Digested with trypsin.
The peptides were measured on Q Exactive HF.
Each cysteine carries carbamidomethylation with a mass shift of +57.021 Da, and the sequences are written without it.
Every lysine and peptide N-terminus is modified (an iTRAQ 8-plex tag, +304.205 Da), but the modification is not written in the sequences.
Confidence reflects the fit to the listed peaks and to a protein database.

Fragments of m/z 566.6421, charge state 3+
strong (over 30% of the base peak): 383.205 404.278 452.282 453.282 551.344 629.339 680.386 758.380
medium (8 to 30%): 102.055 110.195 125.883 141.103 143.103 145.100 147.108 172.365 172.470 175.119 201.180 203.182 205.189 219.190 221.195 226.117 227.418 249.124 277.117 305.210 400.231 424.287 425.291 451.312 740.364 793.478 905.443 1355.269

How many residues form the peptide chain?
Number of residues: 12.

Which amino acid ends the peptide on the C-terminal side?
R (arginine).

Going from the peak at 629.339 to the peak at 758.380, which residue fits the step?
The spacing of 129.041 matches glutamate (E), whose residue mass is 129.043.

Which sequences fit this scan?
VFEIFEGATPQR 0.99

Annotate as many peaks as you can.
175.119 y1
400.231 y3
629.339 y6
758.380 y7
905.443 y8
404.278 b1
551.344 b2
680.386 b3
793.478 b4
383.205 y3-17
740.364 y7-18
226.117 internal PQ
249.124 internal FE-28
277.117 internal FE
102.055 E immonium
305.210 cleaved tag

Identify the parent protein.
SR-related CTD associated factor 8 (SCAF8, A0A452G0S8), residues 1192 to 1203 (other genes whose proteins hold it: 2).